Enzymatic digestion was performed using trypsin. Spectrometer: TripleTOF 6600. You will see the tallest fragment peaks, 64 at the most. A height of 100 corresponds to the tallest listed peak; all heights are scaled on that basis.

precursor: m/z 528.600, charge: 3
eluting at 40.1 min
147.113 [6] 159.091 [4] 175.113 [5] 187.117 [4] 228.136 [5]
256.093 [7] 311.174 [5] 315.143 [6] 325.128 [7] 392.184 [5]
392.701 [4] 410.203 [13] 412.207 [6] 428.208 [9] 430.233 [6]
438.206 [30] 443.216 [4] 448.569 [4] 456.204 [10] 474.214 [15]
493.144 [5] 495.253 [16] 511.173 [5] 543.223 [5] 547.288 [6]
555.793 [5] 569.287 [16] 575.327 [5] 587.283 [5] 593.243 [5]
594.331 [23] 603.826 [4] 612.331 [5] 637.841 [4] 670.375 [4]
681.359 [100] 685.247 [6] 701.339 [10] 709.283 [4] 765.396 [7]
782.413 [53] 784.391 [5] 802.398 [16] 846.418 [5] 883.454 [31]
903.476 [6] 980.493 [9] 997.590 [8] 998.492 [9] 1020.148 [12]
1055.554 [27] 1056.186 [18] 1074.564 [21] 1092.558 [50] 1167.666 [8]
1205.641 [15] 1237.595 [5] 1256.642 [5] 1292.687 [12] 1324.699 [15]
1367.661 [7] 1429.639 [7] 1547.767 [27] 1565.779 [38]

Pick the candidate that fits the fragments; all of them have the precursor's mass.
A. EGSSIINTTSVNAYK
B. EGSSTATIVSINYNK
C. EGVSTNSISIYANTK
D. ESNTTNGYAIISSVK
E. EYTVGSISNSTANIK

Option A: EGSSIINTTSVNAYK. b and y ion matches: 11 for A, 3 for B, 3 for C, 1 for D and 1 for E.

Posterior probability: 99%
Ion assignments:
147.113 y1
228.136 IN internal
256.093 b3-H2O
430.233 INTT internal
456.204 b5-H2O
474.214 b5
495.253 y4
547.288 y10-NH3++
555.793 y10++
569.287 b6-H2O
594.331 y5
603.826 y11-NH3++
612.331 y11++
681.359 y6
701.339 b7
782.413 y7
784.391 b8-H2O
802.398 b8
883.454 y8
1092.558 y10-H2O
1205.641 y11-H2O
1292.687 y12-H2O